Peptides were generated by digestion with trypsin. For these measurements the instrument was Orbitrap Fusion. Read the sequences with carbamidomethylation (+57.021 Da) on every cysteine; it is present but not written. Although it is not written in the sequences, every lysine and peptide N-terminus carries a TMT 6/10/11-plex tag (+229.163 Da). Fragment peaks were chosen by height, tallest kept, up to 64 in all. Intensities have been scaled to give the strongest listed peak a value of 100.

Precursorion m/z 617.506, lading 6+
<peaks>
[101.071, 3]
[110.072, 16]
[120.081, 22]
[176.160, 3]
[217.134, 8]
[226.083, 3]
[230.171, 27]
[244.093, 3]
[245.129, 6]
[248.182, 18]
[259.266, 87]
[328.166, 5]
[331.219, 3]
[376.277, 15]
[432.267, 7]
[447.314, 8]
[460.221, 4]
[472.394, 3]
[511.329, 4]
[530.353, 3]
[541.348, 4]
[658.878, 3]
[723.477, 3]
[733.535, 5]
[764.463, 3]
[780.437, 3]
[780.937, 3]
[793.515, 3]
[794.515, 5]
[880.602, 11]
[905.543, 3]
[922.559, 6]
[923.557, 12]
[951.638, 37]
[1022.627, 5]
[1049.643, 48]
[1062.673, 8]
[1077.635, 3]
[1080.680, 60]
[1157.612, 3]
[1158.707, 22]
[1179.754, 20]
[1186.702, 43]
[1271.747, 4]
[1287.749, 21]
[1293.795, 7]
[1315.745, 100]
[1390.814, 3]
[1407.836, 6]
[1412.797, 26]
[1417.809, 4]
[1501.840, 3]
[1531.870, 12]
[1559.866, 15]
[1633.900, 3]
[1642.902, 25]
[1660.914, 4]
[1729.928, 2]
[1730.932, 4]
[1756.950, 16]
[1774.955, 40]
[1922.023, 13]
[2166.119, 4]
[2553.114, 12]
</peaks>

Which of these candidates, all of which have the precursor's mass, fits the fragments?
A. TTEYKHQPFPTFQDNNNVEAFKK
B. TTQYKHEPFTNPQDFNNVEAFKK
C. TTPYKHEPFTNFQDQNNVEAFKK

C: TTPYKHEPFTNFQDQNNVEAFKK. Compare the matched b and y ions: 10 for A, 10 for B and 19 for C.

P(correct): 99%
Annotated peaks: 101.07 immonium Q, 110.07 immonium H, 120.08 immonium F, 217.13 internal PF-CO, 230.17 intact tag, 244.09 internal QD, 245.13 internal PF, 331.22 b1, 376.28 y1, 432.27 b2, 460.22 internal PFTN, 733.54 y2, 780.44 b9++, 780.94 b9++ isotope, 880.60 y3, 951.64 y4, 1049.64 b5, 1062.67 y5-H2O, 1080.68 y5, 1158.71 a6, 1179.75 y6, 1186.70 b6, 1287.75 a7, 1293.80 y7, 1315.75 b7, 1390.81 y8-NH3, 1407.84 y8, 1412.80 b8, 1531.87 a9, 1559.87 b9, 1633.90 y10-NH3, 1642.90 b10-H2O, 1660.91 b10, 1756.95 b11-H2O, 1774.96 b11, 1922.02 b12